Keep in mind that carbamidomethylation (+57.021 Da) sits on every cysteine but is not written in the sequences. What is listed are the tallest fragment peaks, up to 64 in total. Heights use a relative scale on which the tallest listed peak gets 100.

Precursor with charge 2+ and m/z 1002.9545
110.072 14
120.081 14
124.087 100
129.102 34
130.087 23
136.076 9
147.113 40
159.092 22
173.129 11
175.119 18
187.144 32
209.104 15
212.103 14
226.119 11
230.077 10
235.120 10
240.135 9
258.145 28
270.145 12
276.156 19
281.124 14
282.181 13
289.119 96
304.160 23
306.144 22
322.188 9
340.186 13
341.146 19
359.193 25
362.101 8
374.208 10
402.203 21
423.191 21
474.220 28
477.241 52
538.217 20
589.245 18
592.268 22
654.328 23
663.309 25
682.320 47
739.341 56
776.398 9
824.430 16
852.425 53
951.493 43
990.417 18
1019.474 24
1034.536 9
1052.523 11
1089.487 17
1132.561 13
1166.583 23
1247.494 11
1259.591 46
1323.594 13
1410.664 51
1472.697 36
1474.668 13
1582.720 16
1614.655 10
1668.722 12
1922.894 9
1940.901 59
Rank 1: [Formyl]-YPIEHGIITNWDDM[Oxidation]EK (0.85)
Modifications: formylation on the N-terminus and oxidation on M14; Error: +0.5 ppm; Explained intensity: 40%; Cleavages seen: 9 of 15; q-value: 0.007; Precursor neutral mass: 2003.894 Da; Stretches of unproven order: Y1-P2, H5-I8, T9-N10, W11-D12
Annotated peaks: 289.119 b2, 1410.664 y12-CH4SO, 951.493 b8, 147.113 y1, 129.102 y1-H2O, 258.145 y2-H2O, 474.220 y4-CH4SO, 359.193 y3-CH4SO, 1166.583 b10, 130.087 y1-NH3, 159.092 imm(W), 423.191 y3, 402.203 b3, 538.217 y4, 276.156 y2, 589.245 y5-CH4SO, 990.417 y8-CH4SO, 1582.720 b13, 110.072 imm(H), 340.186 int(PIE), 1474.668 y12, 374.208 a3, 1034.536 b9-H2O, 136.076 imm(Y)

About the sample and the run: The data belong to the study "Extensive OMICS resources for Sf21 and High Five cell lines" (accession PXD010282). The study covers Spodoptera frugiperda and Trichoplusia ni. Conditions of this sample: strain: Sf21; material: cells; extract: tryptic peptides, high pH reversed-phase prefractionated; method: MaxQuant Andromeda peak list, HCD FTMS. Proteins were subjected to digestion with trypsin. Charge deconvolution was applied to those fragments whose charge was readable.